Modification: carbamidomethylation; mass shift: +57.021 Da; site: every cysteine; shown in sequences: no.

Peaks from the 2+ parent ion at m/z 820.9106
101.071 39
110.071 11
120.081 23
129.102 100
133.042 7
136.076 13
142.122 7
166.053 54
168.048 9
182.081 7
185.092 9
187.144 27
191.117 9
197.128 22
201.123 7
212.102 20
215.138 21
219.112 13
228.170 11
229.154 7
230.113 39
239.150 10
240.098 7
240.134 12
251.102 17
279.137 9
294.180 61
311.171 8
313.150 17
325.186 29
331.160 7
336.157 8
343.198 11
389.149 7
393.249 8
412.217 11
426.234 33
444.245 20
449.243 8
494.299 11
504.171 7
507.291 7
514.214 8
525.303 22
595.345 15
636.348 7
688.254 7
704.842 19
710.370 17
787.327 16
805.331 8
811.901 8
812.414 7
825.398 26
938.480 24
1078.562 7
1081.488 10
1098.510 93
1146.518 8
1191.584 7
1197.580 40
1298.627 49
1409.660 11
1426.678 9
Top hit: LTQTVCLDDTTVKF - almost certain, 99%
PTMs: only the fixed ones
Formula: C71H117N17O25S
Theoretical neutral mass: 1639.8127 Da
Backbone bonds with an ion: 11 of 13
Order taken from the database: L1-T2, K13-F14
Fragment assignments: 101.071 -> imm(Q) | 120.081 -> imm(F) | 133.042 -> imm(C(cam)) | 187.144 -> a2 | 197.128 -> b2-H2O | 201.123 -> internal TV | 212.102 -> internal TQ-H2O | 215.138 -> b2 | 228.170 -> internal VK | 230.113 -> internal TQ | 294.180 -> y2 | 313.150 -> internal TQT-H2O | 325.186 -> b3-H2O | 331.160 -> internal TQT | 343.198 -> b3 | 389.149 -> internal CLD | 393.249 -> y3 | 426.234 -> b4-H2O | 444.245 -> b4 | 494.299 -> y4 | 504.171 -> internal CLDD | 525.303 -> b5-H2O | 595.345 -> y5 | 704.842 -> y12-H2O^2 | 710.370 -> y6 | 811.901 -> precursor-H2O^2 | 825.398 -> y7 | 938.480 -> y8 | 1081.488 -> y9-NH3 | 1098.510 -> y9 | 1197.580 -> y10 | 1298.627 -> y11 | 1409.660 -> y12-NH3 | 1426.678 -> y12

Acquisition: The analysed material came from Homo sapiens. Conditions of this sample: material: prefrontal cortex, sarkosyl-insoluble filament extract; clinical group: FTLD-TDP type C; extract: sarkosyl-insoluble, chymotrypsin digest; fraction: 4. Cleaved with chymotrypsin. Data were collected with HCD fragmentation on Q Exactive Plus.